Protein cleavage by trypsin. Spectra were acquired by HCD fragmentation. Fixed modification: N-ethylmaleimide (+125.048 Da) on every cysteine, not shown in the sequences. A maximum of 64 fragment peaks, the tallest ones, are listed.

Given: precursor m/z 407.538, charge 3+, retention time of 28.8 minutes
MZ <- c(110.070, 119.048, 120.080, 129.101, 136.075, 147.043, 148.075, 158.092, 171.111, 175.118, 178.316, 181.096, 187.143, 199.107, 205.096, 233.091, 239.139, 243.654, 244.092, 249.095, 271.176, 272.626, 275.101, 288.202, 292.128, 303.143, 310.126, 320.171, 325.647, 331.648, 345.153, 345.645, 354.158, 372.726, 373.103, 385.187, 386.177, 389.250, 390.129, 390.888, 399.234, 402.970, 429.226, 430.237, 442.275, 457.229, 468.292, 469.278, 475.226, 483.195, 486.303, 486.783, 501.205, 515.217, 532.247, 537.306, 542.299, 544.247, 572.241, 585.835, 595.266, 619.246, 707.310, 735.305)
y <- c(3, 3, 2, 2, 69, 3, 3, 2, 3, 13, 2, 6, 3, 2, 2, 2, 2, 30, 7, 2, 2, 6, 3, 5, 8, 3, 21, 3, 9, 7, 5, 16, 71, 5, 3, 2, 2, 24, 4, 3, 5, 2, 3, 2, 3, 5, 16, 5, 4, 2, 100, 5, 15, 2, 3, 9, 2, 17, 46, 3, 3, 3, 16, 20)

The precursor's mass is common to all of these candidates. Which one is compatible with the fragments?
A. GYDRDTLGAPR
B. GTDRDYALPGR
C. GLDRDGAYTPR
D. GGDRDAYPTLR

Pick D, GGDRDAYPTLR. The b and y ions that match come to 2 for A, 2 for B, 3 for C and 9 for D.

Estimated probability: 99%
Explained peaks: 136.075 (imm. Y), 158.092 (y1-NH3+), 171.111 (internal-PT-CO), 175.118 (y1+), 181.096 (internal-PT-H2O), 199.107 (internal-PT), 243.654 (y4++), 271.176 (y2-NH3+), 288.202 (y2+), 386.177 (b4+), 389.250 (y3+), 468.292 (y4-H2O+), 469.278 (y4-NH3+), 483.195 (b5-H2O+), 486.303 (y4+), 501.205 (b5+), 544.247 (a6+), 572.241 (b6+), 707.310 (a7+), 735.305 (b7+)